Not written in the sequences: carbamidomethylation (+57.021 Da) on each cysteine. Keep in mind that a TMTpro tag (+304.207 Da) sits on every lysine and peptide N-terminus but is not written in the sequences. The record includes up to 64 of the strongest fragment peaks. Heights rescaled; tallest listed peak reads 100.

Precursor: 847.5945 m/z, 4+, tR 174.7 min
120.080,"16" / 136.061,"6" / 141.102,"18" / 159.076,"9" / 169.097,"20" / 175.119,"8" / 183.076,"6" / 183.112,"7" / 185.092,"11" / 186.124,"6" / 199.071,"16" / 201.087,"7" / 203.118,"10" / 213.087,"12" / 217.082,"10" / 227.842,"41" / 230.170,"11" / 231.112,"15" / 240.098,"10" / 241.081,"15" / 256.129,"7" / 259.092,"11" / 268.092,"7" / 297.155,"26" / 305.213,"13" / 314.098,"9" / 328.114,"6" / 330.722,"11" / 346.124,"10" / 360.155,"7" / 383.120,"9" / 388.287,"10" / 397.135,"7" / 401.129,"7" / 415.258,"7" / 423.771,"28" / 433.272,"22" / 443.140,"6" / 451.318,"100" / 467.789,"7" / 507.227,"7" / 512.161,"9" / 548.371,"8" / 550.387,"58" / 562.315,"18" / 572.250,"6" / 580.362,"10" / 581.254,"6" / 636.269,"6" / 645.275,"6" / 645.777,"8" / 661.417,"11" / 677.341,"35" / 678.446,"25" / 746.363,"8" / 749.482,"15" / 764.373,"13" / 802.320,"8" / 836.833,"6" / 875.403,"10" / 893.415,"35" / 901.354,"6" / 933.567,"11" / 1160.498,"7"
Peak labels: {"451.318": "y1", "550.387": "y2", "677.341": "b3", "893.415": "b5", "423.771": "y5 2+", "297.155": "internal-PAQ", "678.446": "y3", "433.272": "b1", "169.097": "internal-PA", "141.102": "internal-PA-CO", "562.315": "b2", "199.071": "internal-SE-H2O", "241.081": "internal-EE-H2O", "749.482": "y4", "764.373": "b4", "305.213": "tag ion", "661.417": "y3-NH3", "259.092": "internal-EE", "185.092": "internal-SP", "933.567": "y6", "217.082": "internal-SE", "875.403": "b5-H2O", "346.124": "internal-SEE", "159.076": "internal-AS", "746.363": "b4-H2O", "415.258": "y5-NH3 2+", "201.087": "internal-EA", "256.129": "internal-ASP", "328.114": "internal-SEE-H2O", "183.076": "internal-EA-H2O"}
Match: QEDSES(+79.97)S(+79.97)EEES(+79.97)DSEEAAASPAQVK [less likely, 25%]; QEDSES(+79.97)S(+79.97)EEESDS(+79.97)EEAAASPAQVK [less likely, 20%]; QEDSESS(+79.97)EEES(+79.97)DS(+79.97)EEAAASPAQVK [less likely, 15%]; QEDSES(+79.97)SEEES(+79.97)DS(+79.97)EEAAASPAQVK [less likely, 15%]
Precursor neutral mass: 3386.349 Da

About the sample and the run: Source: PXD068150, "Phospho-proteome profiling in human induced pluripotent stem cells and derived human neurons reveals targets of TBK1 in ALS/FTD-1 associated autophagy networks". The sample originates from Homo sapiens. Experimental condition: method: TMTpro 18-plex, Orbitrap HCD MS2. Proteins were proteolysed with trypsin. Ions fragmented via HCD.